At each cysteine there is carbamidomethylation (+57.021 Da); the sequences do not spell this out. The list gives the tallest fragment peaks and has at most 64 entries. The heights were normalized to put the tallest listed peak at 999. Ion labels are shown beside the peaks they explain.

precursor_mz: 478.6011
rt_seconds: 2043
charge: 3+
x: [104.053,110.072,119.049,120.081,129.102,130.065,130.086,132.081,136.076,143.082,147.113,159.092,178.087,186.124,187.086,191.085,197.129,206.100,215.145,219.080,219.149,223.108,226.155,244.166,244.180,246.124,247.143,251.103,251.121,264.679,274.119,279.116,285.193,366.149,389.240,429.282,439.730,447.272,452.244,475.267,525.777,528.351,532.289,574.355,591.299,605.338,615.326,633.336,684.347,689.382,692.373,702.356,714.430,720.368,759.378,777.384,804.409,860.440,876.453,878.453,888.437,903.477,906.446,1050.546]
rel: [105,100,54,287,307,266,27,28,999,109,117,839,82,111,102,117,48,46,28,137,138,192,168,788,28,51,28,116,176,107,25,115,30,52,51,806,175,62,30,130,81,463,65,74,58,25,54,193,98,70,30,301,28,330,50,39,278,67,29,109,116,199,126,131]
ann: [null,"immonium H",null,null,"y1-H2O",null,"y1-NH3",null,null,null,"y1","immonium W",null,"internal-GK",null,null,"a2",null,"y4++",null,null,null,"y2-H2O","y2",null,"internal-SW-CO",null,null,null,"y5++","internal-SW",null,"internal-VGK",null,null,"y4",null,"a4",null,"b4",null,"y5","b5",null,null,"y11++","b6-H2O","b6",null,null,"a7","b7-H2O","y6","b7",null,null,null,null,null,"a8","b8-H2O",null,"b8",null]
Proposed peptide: (pyro)-QIIHGTSWVGKPK
Confidence: 0.99
PTMs: cyclisation to pyroglutamate on the N-terminus
Matched intensity: 55%
Bond coverage: 9 of 12
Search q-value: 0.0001
From protein: Probable adenylyltransferase/sulfurtransferase MoeZ (moeB, P74344)
Protein positions: 81-93

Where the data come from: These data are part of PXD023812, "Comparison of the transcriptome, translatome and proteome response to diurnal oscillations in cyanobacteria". Species of origin: Synechocystis sp. PCC 6803 substr. GT-I. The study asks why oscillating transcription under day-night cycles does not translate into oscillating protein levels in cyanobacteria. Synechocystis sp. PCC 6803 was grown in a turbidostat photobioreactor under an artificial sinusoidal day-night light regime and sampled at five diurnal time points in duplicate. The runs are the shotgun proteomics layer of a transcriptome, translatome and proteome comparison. The sample: strain: PCC 6803 substrain GT-I; material: cells; medium: BG-11; setting: turbidostat photobioreactor, artificial day-night light regime, 7% CO2. Digestion of the proteins employed trypsin. The spectra come from Q Exactive HF, and fragmentation was by HCD.